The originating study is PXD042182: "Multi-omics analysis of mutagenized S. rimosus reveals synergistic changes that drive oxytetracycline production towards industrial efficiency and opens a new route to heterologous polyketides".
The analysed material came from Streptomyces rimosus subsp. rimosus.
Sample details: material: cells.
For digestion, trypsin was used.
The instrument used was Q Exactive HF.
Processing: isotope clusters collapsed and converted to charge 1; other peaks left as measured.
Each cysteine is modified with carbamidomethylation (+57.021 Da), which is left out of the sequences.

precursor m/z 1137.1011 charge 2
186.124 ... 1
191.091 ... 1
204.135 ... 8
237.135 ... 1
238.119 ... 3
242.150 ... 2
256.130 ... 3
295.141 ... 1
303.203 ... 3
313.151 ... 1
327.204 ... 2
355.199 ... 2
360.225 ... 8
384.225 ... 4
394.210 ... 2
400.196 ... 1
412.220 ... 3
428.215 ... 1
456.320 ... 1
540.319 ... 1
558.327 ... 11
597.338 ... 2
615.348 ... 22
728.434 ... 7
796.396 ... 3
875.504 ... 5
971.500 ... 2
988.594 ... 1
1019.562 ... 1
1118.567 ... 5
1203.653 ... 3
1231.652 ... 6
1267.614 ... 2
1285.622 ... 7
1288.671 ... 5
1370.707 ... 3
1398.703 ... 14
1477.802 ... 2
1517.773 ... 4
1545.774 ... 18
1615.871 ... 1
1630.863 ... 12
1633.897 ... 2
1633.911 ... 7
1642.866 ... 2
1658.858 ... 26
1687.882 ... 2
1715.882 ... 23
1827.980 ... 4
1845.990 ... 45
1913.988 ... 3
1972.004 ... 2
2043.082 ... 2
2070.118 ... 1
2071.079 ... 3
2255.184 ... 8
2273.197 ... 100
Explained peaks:
- 186.12: y2-H2O
- 204.14: y2
- 238.12: int. PTG-H2O
- 242.15: b3
- 256.13: int. PTG
- 303.20: y3
- 313.15: int. GPTG
- 355.20: int. PTGV
- 360.23: y4
- 412.22: int. PTGVG
- 428.22: b5
- 540.32: y6-H2O
- 558.33: y6
- 597.34: y7-H2O
- 615.35: y7
- 728.43: y8
- 796.40: b8
- 875.50: y9
- 988.59: y10
- 1267.61: b13-H2O
- 1285.62: b13
- 1370.71: a14
- 1398.70: b14
- 1477.80: y15
- 1517.77: a15
- 1545.77: b15
- 1630.86: a16
- 1633.91: y16
- 1658.86: b16
- 1687.88: a17
- 1715.88: b17
- 1827.98: y18-H2O
- 1845.99: y18
- 1913.99: b19
- 2273.20: precursor
Leading candidate: AGIADPDRPTGSFLFLGPTGVGK
Confidence: 99%
Mods: none | Monoisotopic mass: 2272.1852 Da | Share of listed intensity explained: 87% | Backbone bonds with an ion: 12 of 22 | Source protein: Chaperone protein ClpB (clpB, A0ABY3Z426) | Taxon: Streptomyces rimosus | Observed mass: 2272.188 Da | Order taken from the database: A1-I3, A4-D5, P6-D7, P9-F13, P18-T19, G22-K23